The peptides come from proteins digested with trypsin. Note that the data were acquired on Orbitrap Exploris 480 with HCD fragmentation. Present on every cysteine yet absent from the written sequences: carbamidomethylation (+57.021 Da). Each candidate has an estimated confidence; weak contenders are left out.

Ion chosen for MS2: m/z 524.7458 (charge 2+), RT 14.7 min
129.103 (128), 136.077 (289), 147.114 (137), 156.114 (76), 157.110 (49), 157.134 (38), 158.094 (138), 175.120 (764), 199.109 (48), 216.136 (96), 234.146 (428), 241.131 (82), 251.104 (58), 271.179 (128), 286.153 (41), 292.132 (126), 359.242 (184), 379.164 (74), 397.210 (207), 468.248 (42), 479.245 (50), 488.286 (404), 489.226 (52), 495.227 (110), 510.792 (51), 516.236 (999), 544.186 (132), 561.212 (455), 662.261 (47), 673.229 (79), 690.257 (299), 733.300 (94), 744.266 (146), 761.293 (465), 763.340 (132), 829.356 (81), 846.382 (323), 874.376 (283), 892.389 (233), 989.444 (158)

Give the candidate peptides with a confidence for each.
RECDEALR
Probability: 99%

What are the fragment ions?
y1 175.120; y3 359.242; y4 488.286; y6 763.340; y7 892.389; b2 286.153; b4 561.212; b5 690.257; b6 761.293; b7 874.376; y1-H2O 157.110; y1-NH3 158.094; y2-NH3 271.179; b4-NH3 544.186; b5-NH3 673.229; b6-NH3 744.266; a5 662.261; a6 733.300; a7 846.382; p-NH3++ 516.236

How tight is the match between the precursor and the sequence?
Theory gives m/z 524.7456; the error is then +0.3 ppm.

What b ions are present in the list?
b2, b4, b5, b6 and b7.

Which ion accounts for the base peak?
The identity of the m/z 516.236 peak is p-NH3++: the whole peptide after loss of ammonia.

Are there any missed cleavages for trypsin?
The peptide has 1, after R1.